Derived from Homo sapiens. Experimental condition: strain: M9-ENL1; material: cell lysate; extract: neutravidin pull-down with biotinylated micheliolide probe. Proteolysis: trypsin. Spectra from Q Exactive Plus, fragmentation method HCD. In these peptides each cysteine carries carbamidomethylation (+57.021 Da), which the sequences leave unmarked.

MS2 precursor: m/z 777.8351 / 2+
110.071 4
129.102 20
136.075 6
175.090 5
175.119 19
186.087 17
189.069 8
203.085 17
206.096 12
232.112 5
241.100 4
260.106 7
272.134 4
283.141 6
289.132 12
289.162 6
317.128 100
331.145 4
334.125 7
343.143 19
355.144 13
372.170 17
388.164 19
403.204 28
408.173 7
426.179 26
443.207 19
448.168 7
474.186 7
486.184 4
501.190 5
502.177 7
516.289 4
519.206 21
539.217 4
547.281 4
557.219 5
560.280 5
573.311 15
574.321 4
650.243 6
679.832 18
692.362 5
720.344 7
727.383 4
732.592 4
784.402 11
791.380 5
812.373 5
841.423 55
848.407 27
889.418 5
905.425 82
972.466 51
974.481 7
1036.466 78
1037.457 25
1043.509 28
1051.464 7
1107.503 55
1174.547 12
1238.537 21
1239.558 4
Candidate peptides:
* MGQMAMGGAM[+15.9949]GINNR (0.99)
Modified residues: oxidation on M10
Precursor mass error: -0.9 ppm
Intensity explained: 74%
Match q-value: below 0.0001
Measured neutral mass: 1553.656 Da
Residues whose order the peaks leave open: M1-G2
Fragment ions:
ion	m/z
y1	175.119
y2	289.162
y3	403.204
y4	516.289
y5	573.311
y6	720.344
y7	791.380
y8	848.407
y9	905.425
y10	1036.466
y11	1107.503
y12	1238.537
b2	189.069
b3	317.128
b4	448.168
b5	519.206
b6	650.243
y2-NH3	272.134
y7-CH4SO	727.383
y8-CH4SO	784.402
y9-CH4SO	841.423
y10-CH4SO	972.466
y11-CH4SO	1043.509
y12-CH4SO	1174.547
b5-H2O	501.190
b5-NH3	502.177
a3	289.132
int MA-CO	175.090
int GQ	186.087
int MA	203.085
int QM-CO	232.112
int QM	260.106
int QMA	331.145
int MAM	334.125
int GQMA	388.164